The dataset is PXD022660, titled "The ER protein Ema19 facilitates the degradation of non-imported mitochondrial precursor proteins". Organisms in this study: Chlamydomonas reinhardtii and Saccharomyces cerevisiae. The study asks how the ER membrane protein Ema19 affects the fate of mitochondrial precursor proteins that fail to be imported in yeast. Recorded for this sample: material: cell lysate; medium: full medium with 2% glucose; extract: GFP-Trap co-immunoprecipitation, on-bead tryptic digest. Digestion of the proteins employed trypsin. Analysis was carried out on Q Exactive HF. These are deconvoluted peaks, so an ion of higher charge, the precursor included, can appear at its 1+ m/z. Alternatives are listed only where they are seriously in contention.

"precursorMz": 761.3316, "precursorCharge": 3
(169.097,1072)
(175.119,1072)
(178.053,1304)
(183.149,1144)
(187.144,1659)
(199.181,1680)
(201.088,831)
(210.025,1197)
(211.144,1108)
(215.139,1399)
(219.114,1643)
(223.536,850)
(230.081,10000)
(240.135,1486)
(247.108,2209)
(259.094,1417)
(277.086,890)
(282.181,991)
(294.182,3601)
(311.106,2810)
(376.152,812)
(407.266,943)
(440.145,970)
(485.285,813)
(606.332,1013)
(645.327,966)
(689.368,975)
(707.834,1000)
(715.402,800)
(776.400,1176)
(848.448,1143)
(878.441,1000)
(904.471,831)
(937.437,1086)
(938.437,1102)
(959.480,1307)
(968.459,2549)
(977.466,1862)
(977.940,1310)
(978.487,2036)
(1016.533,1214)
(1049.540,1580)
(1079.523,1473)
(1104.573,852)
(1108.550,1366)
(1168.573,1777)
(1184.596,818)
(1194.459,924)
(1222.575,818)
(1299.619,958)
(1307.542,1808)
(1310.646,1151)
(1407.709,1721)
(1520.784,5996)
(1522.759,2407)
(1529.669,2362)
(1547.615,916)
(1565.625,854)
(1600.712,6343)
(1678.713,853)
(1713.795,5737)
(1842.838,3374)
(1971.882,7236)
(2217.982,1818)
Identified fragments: 247.108 b2-CH4SO+, 294.182 y2+, 311.106 b2+, 376.152 b3-CH4SO+, 407.266 y3+, 440.145 b3+, 707.834 y11++, 977.940 y16-NH3++, 1184.596 y9+, 1299.619 y10+, 1529.669 y12+, 1600.712 y13+, 1713.795 y14+, 1842.838 y15+, 1971.882 y16+
Assignment: YM(+15.99)EELADDDEERFSELFK - 0.99
PTMs: oxidation on M2; Chemical formula: C99H144N22O38S; Calculated monoisotopic mass: 2280.9733 Da; Error: -0.1 ppm; Protein match: Large ribosomal subunit protein uL18 (RPL5, P26321); Location: 207-224; Protein's organism: Saccharomyces cerevisiae